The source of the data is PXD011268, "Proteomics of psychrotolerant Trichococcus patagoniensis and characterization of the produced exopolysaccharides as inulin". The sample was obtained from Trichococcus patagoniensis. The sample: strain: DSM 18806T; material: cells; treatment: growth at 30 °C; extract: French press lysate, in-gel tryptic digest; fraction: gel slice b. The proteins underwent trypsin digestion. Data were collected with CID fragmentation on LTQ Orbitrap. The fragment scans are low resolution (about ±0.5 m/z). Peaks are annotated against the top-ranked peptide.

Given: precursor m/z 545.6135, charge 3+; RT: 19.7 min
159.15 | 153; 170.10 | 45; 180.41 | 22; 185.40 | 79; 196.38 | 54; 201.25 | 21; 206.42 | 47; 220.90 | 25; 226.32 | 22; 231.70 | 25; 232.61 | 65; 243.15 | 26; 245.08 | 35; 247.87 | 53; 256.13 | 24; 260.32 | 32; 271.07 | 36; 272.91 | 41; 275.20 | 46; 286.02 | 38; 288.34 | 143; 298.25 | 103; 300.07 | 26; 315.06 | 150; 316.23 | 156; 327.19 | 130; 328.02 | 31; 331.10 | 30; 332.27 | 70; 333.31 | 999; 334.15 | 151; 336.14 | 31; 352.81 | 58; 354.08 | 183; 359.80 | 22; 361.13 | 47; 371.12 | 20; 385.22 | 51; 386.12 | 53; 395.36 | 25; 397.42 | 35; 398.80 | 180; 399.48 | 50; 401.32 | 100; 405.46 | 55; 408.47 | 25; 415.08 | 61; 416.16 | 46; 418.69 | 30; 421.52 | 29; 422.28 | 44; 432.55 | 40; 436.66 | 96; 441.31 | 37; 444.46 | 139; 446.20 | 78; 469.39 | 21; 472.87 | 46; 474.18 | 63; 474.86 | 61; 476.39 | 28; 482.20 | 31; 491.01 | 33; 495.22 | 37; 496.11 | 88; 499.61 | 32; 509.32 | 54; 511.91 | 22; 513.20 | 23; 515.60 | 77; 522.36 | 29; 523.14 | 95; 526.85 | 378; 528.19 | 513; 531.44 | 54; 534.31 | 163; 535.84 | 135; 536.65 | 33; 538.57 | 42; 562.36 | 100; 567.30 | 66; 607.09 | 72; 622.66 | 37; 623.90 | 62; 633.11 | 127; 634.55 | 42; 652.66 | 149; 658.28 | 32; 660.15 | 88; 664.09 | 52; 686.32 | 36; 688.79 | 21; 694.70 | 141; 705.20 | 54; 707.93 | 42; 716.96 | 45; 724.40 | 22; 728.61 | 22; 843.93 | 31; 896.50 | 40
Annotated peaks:
y3 +VSK	333.31
y4 +I	446.20
b2 +MI	245.08
b4 +HN	496.11
b5 +A	567.30
y3-H2O	315.06
y3-NH3	316.23
y7++ or a3	354.08
What it could be:
  MIHNAPYTSSSIVSK (moderate, 80%)